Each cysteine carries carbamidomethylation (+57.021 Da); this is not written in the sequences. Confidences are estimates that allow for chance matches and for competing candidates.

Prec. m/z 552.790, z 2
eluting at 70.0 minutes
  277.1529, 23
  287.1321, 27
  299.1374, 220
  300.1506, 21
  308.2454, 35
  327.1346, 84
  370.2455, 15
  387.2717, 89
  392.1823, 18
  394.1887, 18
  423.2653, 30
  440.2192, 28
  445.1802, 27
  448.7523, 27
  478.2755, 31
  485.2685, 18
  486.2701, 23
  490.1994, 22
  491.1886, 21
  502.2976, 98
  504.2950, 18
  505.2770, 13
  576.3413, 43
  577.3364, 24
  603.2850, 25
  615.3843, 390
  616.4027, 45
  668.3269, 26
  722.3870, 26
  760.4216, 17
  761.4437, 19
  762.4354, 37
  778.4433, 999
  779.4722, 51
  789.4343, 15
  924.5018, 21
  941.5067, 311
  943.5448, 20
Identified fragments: 387.2717 y3, 502.2976 y4, 615.3843 y5, 778.4433 y6, 941.5067 y7, 327.1346 b2, 490.1994 b3, 603.2850 b4, 370.2455 y3-NH3, 485.2685 y4-NH3, 760.4216 y6-H2O, 299.1374 a2, 277.1529 YL internal, 392.1823 YLD internal, 440.2192 YYL internal
Proposed sequence: YYYLDLVR
Assignment confidence: 99%
Formula: C54H77N11O14 | Share of listed intensity explained: 79% | Cleavages seen: 5 of 7 | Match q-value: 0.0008 | Taxon: Flavobacterium johnsoniae | Specificity: one end was not made by the enzyme | Order taken from the database: L6-R8

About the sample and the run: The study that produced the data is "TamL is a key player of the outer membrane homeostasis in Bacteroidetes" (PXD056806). Organism: Flavobacterium johnsoniae. Sample details: medium: CYE medium. Enzyme used for proteolysis: trypsin. Instrument = timsTOF Pro.